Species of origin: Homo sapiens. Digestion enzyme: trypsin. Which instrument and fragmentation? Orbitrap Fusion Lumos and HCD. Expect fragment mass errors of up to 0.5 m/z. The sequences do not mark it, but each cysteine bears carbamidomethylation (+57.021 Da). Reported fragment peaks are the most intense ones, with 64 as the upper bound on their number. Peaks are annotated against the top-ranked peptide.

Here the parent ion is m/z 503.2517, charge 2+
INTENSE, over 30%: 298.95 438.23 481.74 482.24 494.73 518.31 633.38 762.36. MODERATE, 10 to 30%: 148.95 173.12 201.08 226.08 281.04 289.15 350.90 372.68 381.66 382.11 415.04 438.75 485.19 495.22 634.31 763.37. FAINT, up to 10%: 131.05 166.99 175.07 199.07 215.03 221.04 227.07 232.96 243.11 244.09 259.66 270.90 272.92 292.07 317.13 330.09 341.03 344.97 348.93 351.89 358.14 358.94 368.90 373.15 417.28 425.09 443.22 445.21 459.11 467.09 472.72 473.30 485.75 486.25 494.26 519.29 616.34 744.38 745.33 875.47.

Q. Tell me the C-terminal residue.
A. Arginine (R).

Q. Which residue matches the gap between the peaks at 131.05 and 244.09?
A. Measured gap 113.04 versus residue mass 113.08: a match to leucine or isoleucine (L/I).

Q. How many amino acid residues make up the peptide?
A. 8 residues in total.

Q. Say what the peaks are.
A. 131.05 b1+ | 175.07 y1+ | 226.08 b2-H2O+ | 244.09 b2+ | 259.66 y4++ | 289.15 y2+ | 317.13 y5++ | 372.68 y6-H2O++ | 373.15 b3+ | 381.66 y6++ | 417.28 y3+ | 438.23 y7++ | 494.73 prec-H2O++ | 495.22 prec-NH3++ | 518.31 y4+ | 519.29 y4+ iso1 | 616.34 y5-NH3+ | 633.38 y5+ | 634.31 y5+ iso1 | 744.38 y6-H2O+ | 762.36 y6+ | 763.37 y6+ iso1 | 875.47 y7+

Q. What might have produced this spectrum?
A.
- [+43.0058]-SLEDTKNR	0.85

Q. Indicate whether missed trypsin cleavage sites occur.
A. 1, located after K6.

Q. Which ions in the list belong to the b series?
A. b1, b2 and b3.

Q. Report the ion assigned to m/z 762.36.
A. The ion at m/z 762.36 is y6+, corresponding to the last 6 residues (EDTKNR), charge 1+.

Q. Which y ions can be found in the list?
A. y1, y2, y3, y4, y5, y6 and y7.